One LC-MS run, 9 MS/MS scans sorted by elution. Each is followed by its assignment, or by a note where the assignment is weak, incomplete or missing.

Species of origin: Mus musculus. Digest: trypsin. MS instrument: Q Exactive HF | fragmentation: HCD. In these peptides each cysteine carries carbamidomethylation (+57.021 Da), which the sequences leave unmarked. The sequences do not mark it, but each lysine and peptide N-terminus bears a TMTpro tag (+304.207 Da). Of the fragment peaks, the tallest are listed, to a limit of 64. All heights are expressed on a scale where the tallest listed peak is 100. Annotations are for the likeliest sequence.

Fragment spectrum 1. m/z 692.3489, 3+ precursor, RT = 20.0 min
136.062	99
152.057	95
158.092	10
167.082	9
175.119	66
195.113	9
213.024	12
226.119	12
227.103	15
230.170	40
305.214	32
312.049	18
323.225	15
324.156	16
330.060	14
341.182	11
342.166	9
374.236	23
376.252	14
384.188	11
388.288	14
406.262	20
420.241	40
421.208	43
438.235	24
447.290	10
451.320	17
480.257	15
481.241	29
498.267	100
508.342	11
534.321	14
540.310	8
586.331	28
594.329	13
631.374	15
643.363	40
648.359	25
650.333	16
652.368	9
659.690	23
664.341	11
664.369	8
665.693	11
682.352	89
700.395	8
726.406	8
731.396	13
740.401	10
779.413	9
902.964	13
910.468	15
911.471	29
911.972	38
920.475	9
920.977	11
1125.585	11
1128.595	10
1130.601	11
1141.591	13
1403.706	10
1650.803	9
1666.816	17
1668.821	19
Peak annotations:
175.119: y1 +R
498.267: y4 +PPE
682.352: y6 +PS
420.241: b1 +D
650.333: b3 +TE
158.092: y1-NH3
384.188: y3-NH3
480.257: y4-H2O
481.241: y4-NH3
664.341: y6-H2O
664.369: y10-H3PO4 2+
779.413: y12-H3PO4 2+
648.359: b7-H3PO4 2+
740.401: b9-H3PO4 2+
659.690: prec-H3PO4 3+
324.156: internal PPE
305.214: tag ion
Assignment: DTESGKS[+79.9663]PSPPER
Confidence in the match: 80%
Runners-up: DTES[+79.9663]GKSPSPPER (prob. 10%)

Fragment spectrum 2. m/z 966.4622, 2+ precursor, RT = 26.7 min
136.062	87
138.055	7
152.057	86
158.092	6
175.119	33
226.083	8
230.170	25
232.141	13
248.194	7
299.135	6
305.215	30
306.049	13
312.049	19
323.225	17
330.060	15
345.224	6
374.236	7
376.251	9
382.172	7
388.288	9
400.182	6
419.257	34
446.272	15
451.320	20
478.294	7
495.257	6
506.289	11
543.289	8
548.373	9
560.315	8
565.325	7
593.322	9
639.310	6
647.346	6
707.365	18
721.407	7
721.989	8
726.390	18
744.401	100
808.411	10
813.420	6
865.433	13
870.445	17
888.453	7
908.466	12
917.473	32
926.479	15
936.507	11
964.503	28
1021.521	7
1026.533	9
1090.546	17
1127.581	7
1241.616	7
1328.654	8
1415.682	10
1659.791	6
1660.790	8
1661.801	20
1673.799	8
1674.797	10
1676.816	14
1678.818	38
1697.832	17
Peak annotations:
175.119: y1 +R
232.141: y2 +G
345.224: y3 +I
446.272: y4 +T
560.315: y5 +N
647.346: y6 +S
744.401: y7 +P
419.257: b1 +N
506.289: b2 +S
593.322: b3 +S
707.365: b4 +N
808.411: b5 +T
865.433: b6 +G
964.503: b7 +V
1021.521: b8 +G
158.092: y1-NH3
543.289: y5-NH3
726.390: y7-H2O
813.420: y8-H3PO4
870.445: y9-H3PO4
1026.533: y11-H3PO4
1127.581: y12-H3PO4
1241.616: y13-H3PO4
1328.654: y14-H3PO4
1415.682: y15-H3PO4
1090.546: b9-H3PO4
478.294: a2
565.325: a3
936.507: a7
917.473: prec-H3PO4 2+
299.135: internal PSN
400.182: internal PSNT
305.215: tag ion
Assignment: NSSNTGVGS[+79.9663]PSNTIGR
Confidence in the match: 99%
Mods: phosphorylation on S9
Precursor mass error: +1.5 ppm

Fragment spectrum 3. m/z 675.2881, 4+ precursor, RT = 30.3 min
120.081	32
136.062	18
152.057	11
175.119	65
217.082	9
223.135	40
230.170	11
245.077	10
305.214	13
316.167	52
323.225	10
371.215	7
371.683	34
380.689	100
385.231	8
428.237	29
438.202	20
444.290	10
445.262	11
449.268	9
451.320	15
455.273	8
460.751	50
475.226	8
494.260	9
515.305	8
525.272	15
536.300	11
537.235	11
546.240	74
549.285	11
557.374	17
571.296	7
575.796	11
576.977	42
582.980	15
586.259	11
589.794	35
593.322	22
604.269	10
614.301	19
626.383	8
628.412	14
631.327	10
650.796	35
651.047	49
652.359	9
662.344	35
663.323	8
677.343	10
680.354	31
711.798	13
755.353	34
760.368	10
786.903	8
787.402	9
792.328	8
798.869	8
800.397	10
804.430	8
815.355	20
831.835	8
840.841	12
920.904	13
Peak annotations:
175.119: y1 +R
445.262: y4 +GGR
223.135: y4 2+
631.327: y6 +GE
316.167: y6 2+
760.368: y7 +E
380.689: y7 2+
438.202: y8 2+ +D
546.240: y10 2+ +SE
323.225: b3 2+ +RIA
460.751: b5 2+ +CD
525.272: b6 2+ +E
589.794: b7 2+ +E
663.323: b8 2+ +F
371.215: y3-NH3
428.237: y4-NH3
614.301: y6-NH3
371.683: y7-H2O 2+
537.235: y10-H2O 2+
711.798: y13-H3PO4 2+
840.841: y15-H3PO4 2+
557.374: b2-NH3
628.412: b3-NH3
755.353: b10-H3PO4 2+
798.869: b11-H3PO4 2+
920.904: b13-H3PO4 2+
650.796: prec-H3PO4 4+
217.082: internal SE
245.077: internal DE
120.081: imm F
305.214: tag ion
651.047: prec-H3PO4 4+ iso1
Assignment: RIACDEEFS[+79.9663]DSEDEGEGGRR
Confidence in the match: 85%
Runners-up: RIACDEEFSDS[+79.9663]EDEGEGGRR (prob. 10%)
Mods: phosphorylation on S9
Precursor mass error: -2.4 ppm

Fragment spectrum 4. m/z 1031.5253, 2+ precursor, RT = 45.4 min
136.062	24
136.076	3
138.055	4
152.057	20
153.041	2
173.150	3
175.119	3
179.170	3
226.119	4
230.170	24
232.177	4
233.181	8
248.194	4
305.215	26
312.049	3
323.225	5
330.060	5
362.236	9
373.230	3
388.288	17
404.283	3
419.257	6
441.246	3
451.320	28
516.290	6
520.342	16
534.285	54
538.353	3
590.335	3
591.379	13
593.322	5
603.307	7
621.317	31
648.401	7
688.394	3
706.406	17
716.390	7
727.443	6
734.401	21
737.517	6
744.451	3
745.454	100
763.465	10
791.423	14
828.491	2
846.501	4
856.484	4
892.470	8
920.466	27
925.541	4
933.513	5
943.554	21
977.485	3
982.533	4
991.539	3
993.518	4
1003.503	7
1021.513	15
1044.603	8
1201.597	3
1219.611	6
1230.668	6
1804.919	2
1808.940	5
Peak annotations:
451.320: y1 +K
362.236: b1 +G
419.257: b2 +G
534.285: b3 +D
621.317: b4 +S
734.401: b5 +I
791.423: b6 +G
920.466: b7 +E
1021.513: b8 +T
1219.611: b10 +PT
520.342: y2-H3PO4
591.379: y3-H3PO4
648.401: y4-H3PO4
745.454: y5-H3PO4
846.501: y6-H3PO4
943.554: y7-H3PO4
1044.603: y8-H3PO4
1230.668: y10-H3PO4
603.307: b4-H2O
716.390: b5-H2O
1003.503: b8-H2O
1201.597: b10-H2O
593.322: a4
706.406: a5
892.470: a7
993.518: a8
982.533: prec-H3PO4 2+
226.119: internal PGA
305.215: tag ion
Assignment: GGDSIGETPTPGAS[+79.9663]K
Confidence in the match: 99%
Mods: phosphorylation on S14
Precursor mass error: +4.1 ppm

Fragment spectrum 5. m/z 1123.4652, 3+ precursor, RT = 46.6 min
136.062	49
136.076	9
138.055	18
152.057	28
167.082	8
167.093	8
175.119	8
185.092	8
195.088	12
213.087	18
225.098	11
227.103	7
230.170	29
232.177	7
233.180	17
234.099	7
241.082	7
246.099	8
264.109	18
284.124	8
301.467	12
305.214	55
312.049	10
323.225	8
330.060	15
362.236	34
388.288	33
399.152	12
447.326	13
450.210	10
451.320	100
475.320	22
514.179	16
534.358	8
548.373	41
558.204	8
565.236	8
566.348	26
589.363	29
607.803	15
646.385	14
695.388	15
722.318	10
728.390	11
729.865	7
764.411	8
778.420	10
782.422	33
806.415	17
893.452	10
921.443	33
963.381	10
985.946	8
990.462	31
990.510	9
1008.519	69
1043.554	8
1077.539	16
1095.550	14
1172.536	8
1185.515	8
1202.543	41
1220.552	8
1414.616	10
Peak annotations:
451.320: y1 +K
566.348: y2 +D
695.388: y3 +E
782.422: y4 +S
1008.519: y6 +PE
362.236: b1 +G
475.320: b2 +L
589.363: b3 +N
646.385: b4 +G
806.415: b5 +C
921.443: b6 +D
764.411: y4-H2O
893.452: y5-H2O
990.510: y6-H2O
1077.539: y7-H3PO4
607.803: y8-H3PO4 2+
985.946: y16-H3PO4 2+
990.462: b7-H3PO4
1202.543: b9-H3PO4
1414.616: b11-H3PO4
447.326: a2
778.420: a5
167.093: internal GH-CO
185.092: internal PD-CO
195.088: internal GH
213.087: internal PD
227.103: internal PE
284.124: internal PDA
399.152: internal DPDA
514.179: internal PDADD
558.204: internal PESED
305.214: tag ion
Assignment: GLNGCDS[+79.9663]PDPDADDSVGHS[+79.9663]PESEDK
Confidence in the match: 85%
Runners-up: GLNGCDS[+79.9663]PDPDADDS[+79.9663]VGHSPESEDK (prob. 15%)
Mods: phosphorylation on S7 and phosphorylation on S19
Precursor mass error: +0.5 ppm

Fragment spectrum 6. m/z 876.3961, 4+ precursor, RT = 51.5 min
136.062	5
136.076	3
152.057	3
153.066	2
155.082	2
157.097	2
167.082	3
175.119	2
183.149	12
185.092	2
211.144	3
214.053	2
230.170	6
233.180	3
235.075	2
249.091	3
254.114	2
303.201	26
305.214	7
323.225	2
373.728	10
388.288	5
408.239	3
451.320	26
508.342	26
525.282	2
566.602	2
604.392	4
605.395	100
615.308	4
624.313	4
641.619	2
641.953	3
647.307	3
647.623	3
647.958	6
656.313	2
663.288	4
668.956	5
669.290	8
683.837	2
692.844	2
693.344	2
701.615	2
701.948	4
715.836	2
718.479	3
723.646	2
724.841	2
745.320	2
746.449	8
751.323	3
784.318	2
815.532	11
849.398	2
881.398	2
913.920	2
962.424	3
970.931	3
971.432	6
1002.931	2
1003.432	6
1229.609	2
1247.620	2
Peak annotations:
451.320: y1 +K
508.342: y2 +G
605.395: y3 +P
303.201: y3 2+
718.479: y4 +L
815.532: y5 +P
746.449: b4
373.728: b4 2+
525.282: b7 2+ +SSE
656.313: b9 2+ +M[+15.9949]D
724.841: b10 2+ +H
701.615: b15 3+
408.239: b5-H2O 2+
1247.620: b9-CH4SO
647.307: b9-H2O 2+
715.836: b10-H2O 2+
1002.931: b15-H3PO4 2+
155.082: internal PG
157.097: internal SP-CO
167.082: internal SP-H2O
183.149: internal PL-CO
185.092: internal SP
211.144: internal PL
235.075: internal M[+15.9949]S
249.091: internal TM[+15.9949]
136.076: imm Y
305.214: tag ion
701.948: b15 3+ iso1
Assignment: GRLDSSEM[+15.9949]DHS[+79.9663]ENEDYTM[+15.9949]SSPLPGK
Confidence in the match: 30%
Runners-up: GRLDSSEM[+15.9949]DHSENEDYTM[+15.9949]SS[+79.9663]PLPGK (prob. 25%); GRLDS[+79.9663]SEM[+15.9949]DHSENEDYTM[+15.9949]SSPLPGK (prob. 20%); GRLDSSEM[+15.9949]DHSENEDYTM[+15.9949]S[+79.9663]SPLPGK (prob. 5%); something else (prob. 20%)

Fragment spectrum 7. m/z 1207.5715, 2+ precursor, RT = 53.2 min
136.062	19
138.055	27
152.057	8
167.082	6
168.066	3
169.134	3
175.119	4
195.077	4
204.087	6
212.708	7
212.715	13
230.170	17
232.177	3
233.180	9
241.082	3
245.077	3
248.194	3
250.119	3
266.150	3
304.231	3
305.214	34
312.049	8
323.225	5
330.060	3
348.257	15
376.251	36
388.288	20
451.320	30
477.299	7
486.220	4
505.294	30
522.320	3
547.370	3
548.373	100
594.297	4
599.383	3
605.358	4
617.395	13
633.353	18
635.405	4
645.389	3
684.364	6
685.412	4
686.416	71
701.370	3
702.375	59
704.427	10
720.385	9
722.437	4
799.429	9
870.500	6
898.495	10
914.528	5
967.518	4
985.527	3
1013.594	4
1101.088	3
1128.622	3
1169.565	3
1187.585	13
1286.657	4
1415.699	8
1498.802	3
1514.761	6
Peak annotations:
451.320: y1 +K
548.373: y2 +P
376.251: b1 +A
505.294: b2 +E
633.353: b3 +Q
617.395: y3-H3PO4
704.427: y4-H3PO4
702.375: b4-H3PO4
799.429: b5-H3PO4
898.495: b6-H3PO4
985.527: b7-H3PO4
1187.585: b9-H3PO4
1286.657: b10-H3PO4
1415.699: b11-H3PO4
1514.761: b12-H3PO4
348.257: a1
477.299: a2
605.358: a3
486.220: internal PVSSD
305.214: tag ion
Assignment: AEQS[+79.9663]PVSSDVEVSS[+79.9663]PK
Confidence in the match: 50%
Runners-up: AEQS[+79.9663]PVSSDVEVS[+79.9663]SPK (prob. 20%); AEQSPVS[+79.9663]SDVEVSS[+79.9663]PK (prob. 10%); AEQSPVSS[+79.9663]DVEVSS[+79.9663]PK (prob. 5%)

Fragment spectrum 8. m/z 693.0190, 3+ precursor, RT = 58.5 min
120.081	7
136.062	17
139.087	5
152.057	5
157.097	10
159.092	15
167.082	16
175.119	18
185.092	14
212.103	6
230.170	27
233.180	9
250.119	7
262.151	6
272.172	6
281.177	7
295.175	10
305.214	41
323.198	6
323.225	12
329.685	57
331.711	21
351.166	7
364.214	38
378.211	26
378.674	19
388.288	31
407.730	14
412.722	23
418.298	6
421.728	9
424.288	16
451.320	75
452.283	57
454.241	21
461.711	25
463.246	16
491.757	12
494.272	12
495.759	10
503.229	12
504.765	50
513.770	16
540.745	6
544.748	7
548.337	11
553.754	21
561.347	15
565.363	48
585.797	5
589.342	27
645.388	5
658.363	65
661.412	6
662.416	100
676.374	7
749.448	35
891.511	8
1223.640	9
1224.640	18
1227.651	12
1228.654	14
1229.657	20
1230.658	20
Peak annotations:
451.320: y1 +K
565.363: y2 +N
662.416: y3 +P
331.711: y3 2+
749.448: y4 +S
452.283: b1 +F
589.342: b2 +H
295.175: b2 2+
378.674: b3 2+ +S[+79.9663]
548.337: y2-NH3
645.388: y3-NH3
323.198: y3-NH3 2+
658.363: b3-H3PO4
329.685: b3-H3PO4 2+
378.211: b4-H3PO4 2+
421.728: b5-H3PO4 2+
461.711: b5-H2O 2+
424.288: a1
561.347: a2
157.097: internal PS-CO
167.082: internal PS-H2O
185.092: internal PS
212.103: internal PN
120.081: imm F
159.092: imm W
305.214: tag ion
Assignment: FHS[+79.9663]PSTTWSPNK
Confidence in the match: 99%
Mods: phosphorylation on S3
Precursor mass error: +1.2 ppm

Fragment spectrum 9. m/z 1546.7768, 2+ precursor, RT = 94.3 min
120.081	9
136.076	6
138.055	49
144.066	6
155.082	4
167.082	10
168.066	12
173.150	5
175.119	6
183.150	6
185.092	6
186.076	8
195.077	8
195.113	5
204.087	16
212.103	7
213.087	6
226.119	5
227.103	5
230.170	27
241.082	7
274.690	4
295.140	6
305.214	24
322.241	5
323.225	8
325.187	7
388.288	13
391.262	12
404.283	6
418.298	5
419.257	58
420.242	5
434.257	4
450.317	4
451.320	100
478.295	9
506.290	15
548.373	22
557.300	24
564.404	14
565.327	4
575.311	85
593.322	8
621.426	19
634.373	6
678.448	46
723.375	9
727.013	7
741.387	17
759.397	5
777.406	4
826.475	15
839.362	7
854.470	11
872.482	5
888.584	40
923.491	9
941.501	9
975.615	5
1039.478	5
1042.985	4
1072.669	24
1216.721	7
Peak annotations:
451.320: y1 +K
564.404: y2 +I
621.426: y3 +G
678.448: y4 +G
888.584: y6 +PL
975.615: y7 +S
1072.669: y8 +P
1216.721: y10 +GS
419.257: b1 +N
506.290: b2 +S
593.322: b3 +S
777.406: b5 +PS
575.311: b3-H2O
759.397: b5-H2O
872.482: b6-H2O
1039.478: b7-H2O
391.262: a1
478.295: a2
565.327: a3
167.082: internal SP-H2O
185.092: internal SP
212.103: internal PN
325.187: internal PLGG
120.081: imm F
305.214: tag ion
Assignment: NSSPSIS[+79.9663]PNTSFASDGSPSPLGGIK
Confidence in the match: 60%
Runners-up: NSS[+79.9663]PSISPNTSFASDGSPSPLGGIK (prob. 20%); NSSPS[+79.9663]ISPNTSFASDGSPSPLGGIK (prob. 15%)